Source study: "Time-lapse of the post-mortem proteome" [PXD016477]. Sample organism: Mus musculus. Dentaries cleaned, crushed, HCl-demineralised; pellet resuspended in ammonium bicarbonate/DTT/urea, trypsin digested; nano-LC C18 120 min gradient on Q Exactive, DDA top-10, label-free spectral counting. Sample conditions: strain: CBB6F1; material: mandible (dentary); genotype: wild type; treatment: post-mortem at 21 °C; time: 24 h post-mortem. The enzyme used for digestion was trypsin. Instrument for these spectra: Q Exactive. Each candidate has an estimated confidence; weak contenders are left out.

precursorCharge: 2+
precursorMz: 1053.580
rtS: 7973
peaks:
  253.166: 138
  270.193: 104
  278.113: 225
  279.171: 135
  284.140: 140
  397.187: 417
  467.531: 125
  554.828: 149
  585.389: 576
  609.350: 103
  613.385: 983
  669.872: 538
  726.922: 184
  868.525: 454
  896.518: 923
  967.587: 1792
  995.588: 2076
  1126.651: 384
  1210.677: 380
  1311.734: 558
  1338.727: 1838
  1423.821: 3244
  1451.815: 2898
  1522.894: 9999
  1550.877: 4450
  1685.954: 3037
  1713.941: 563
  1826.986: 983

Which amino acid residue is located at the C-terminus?
Leucine or isoleucine, symbol L/I.

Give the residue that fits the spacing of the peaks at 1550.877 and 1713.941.
A residue mass of 163.063, that of tyrosine (Y), matches the observed gap of 163.064.

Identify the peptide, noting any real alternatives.
IRVPFPWVGTGQLVYGGFL
Reliability: 0.99

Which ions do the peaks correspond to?
279.17: y2, 270.19: b2, 613.39: b5, 896.52: b7, 995.59: b8, 1210.68: b11, 1338.73: b12, 669.87: b12++, 1451.82: b13, 1550.88: b14, 1713.94: b15, 253.17: b2-NH3, 585.39: a5, 868.53: a7, 967.59: a8, 1423.82: a13, 1522.89: a14, 1685.95: a15, 278.11: internal-YGG, 284.14: internal-PW

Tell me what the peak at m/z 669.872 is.
That peak, m/z 669.872, is b12++: the first 12 residues (IRVPFPWVGTGQ), charge 2+.